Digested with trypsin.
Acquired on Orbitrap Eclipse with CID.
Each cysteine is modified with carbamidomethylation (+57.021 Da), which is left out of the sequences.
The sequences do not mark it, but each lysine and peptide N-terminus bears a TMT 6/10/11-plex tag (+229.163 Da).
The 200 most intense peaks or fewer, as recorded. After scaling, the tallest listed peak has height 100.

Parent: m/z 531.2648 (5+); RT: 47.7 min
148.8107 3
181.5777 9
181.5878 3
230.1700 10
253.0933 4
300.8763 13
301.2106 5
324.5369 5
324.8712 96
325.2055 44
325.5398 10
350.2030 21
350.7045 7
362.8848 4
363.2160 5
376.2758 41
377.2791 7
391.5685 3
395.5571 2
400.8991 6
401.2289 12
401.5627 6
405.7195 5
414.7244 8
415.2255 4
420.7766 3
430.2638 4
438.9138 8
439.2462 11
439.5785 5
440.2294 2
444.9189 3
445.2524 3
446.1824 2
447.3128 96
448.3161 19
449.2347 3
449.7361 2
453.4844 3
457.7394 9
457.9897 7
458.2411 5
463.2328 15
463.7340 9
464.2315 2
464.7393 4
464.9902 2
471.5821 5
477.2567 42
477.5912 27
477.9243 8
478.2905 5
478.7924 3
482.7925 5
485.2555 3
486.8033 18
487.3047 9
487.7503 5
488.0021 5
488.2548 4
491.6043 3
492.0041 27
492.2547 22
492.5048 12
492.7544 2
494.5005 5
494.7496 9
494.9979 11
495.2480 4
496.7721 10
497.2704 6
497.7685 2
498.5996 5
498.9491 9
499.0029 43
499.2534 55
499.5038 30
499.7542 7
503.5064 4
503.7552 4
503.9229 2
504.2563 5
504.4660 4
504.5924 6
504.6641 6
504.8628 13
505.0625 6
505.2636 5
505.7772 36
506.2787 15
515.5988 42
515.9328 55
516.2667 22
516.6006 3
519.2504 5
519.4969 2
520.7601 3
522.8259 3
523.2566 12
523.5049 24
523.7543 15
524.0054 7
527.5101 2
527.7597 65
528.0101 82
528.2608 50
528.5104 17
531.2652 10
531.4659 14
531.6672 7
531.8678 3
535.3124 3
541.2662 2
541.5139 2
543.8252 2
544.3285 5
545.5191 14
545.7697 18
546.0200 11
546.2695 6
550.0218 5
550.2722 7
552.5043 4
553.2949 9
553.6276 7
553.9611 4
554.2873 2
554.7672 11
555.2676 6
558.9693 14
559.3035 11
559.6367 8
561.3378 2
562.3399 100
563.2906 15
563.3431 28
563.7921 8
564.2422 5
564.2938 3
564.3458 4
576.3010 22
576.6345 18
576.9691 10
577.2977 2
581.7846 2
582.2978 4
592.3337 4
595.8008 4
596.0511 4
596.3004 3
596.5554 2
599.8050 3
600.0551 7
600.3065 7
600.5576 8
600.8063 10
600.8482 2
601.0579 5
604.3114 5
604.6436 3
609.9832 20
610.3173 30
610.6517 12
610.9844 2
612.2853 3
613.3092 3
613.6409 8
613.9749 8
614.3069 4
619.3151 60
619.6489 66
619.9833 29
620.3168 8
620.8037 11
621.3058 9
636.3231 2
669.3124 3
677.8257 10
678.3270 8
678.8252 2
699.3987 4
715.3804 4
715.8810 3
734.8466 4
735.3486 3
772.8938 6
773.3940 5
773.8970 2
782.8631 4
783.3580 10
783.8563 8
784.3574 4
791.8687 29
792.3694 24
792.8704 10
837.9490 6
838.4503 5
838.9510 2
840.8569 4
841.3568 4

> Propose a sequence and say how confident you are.
RKNDNNNDDIS(ph)EHDAK (0.99)

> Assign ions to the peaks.
376.2758: y1; 447.3128: y2; 562.3399: y3; 699.3987: y4; 350.2030: y4++; 414.7244: y5++; 554.7672: y7++; 612.2853: y8++; 840.8569: y12++; 486.8033: b4++; 324.8712: b4+++; 543.8252: b5++; 362.8848: b5+++; 600.8482: b6++; 400.8991: b6+++; 438.9138: b7+++; 715.3804: b8++; 477.2567: b8+++; 772.8938: b9++; 515.5988: b9+++; 553.2949: b10+++; 544.3285: y3-H2O; 405.7195: y5-H2O++; 449.2347: y6-H3PO4++; 505.7772: y7-H3PO4++; 563.2906: y8-H3PO4++; 620.8037: y9-H3PO4++; 677.8257: y10-H3PO4++; 734.8466: y11-H3PO4++; 791.8687: y12-H3PO4++; 420.7766: b3-NH3++; 478.2905: b4-NH3++; 535.3124: b5-NH3++; 592.3337: b6-NH3++; 531.2652: parent^5; 253.0933: internal HD; 230.1700: tag ion; 325.2055: b4+++ 13C; 325.5398: b4+++ 13C2; 350.7045: y4++ 13C; 363.2160: b5+++ 13C; 377.2791: y1 13C; 415.2255: y5++ 13C; 439.2462: b7+++ 13C; 439.5785: b7+++ 13C2; 448.3161: y2 13C; 449.7361: y6-H3PO4++ 13C; 477.5912: b8+++ 13C; 477.9243: b8+++ 13C2; 478.7924: b4-NH3++ 13C; 487.3047: b4++ 13C; 506.2787: y7-H3PO4++ 13C; 515.9328: b9+++ 13C; 516.2667: b9+++ 13C2; 516.6006: b9+++ 13C3; 531.4659: parent^5 13C; 531.6672: parent^5 13C2; 531.8678: parent^5 13C3; 553.6276: b10+++ 13C; 553.9611: b10+++ 13C2; 555.2676: y7++ 13C; 563.3431: y3 13C; 563.7921: y8-H3PO4++ 13C; 564.2938: y8-H3PO4++ 13C2; 621.3058: y9-H3PO4++ 13C; 678.3270: y10-H3PO4++ 13C; 678.8252: y10-H3PO4++ 13C2; 715.8810: b8++ 13C; 735.3486: y11-H3PO4++ 13C; 773.3940: b9++ 13C; 773.8970: b9++ 13C2; 792.3694: y12-H3PO4++ 13C; 792.8704: y12-H3PO4++ 13C2; 841.3568: y12++ 13C

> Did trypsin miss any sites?
Missed sites: 2, after R1 and K2.